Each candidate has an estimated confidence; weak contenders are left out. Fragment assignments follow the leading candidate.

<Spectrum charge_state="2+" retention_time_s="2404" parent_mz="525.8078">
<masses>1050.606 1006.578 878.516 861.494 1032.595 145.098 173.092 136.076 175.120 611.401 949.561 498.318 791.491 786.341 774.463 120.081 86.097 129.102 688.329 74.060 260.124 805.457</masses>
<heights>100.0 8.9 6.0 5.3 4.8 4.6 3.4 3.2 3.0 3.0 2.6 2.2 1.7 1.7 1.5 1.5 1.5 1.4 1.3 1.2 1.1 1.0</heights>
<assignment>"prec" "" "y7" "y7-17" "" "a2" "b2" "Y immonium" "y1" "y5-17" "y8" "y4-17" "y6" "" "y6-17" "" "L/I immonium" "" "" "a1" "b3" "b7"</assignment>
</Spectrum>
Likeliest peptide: TASYLIRAR
Conf.: firm, 99%
Modified residues: none; Monoisotopic mass: 1049.5982 Da; Precursor mass error: +2.7 ppm; Intensity explained: 88%; Bonds covered: 5 of 8; From protein: 5,6-dihydroxyindole-2-carboxylic acid oxidase (TYRP1, P17643); Location: 496-504; Species: Homo sapiens; Neutral mass: 1049.601 Da

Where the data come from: Organism: Homo sapiens. The sample: extract: MHC class I immunoprecipitated peptides. Enzyme: none (no digestion step). Mass spectrometer: orbitrap.